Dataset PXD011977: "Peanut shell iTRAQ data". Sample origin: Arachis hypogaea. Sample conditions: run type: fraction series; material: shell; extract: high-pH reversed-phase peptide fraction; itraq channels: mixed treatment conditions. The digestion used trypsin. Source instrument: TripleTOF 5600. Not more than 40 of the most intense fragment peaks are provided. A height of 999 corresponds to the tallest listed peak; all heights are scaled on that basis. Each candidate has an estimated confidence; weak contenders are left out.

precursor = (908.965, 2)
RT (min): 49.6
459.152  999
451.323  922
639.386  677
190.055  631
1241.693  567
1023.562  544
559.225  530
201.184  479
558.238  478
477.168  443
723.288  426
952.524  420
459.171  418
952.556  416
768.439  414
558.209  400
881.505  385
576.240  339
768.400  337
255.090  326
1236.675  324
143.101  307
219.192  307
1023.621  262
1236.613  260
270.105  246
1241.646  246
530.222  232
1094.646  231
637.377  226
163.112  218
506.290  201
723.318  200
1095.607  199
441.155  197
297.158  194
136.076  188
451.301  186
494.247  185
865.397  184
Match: [Acetyl]-M[Oxidation]EGTVFAAALEGMK[iTRAQ8plex] (prob. 99%)
Mods: acetylation on the N-terminus, oxidation on M1 and an iTRAQ 8-plex tag on K14; Molecular formula: C72[13C]7H129N18[15N]O25S2; Matched intensity: 43%; Cleavages seen: 9 of 13; Measured neutral mass: 1815.915 Da
Explained peaks: 190.06 b1, 451.32 y1, 459.15 b4-H2O, 477.17 b4, 576.24 b5, 639.39 y3, 723.32 b6, 768.44 y4, 865.40 b8, 881.51 y5, 952.56 y6, 1094.65 y8, 1241.69 y9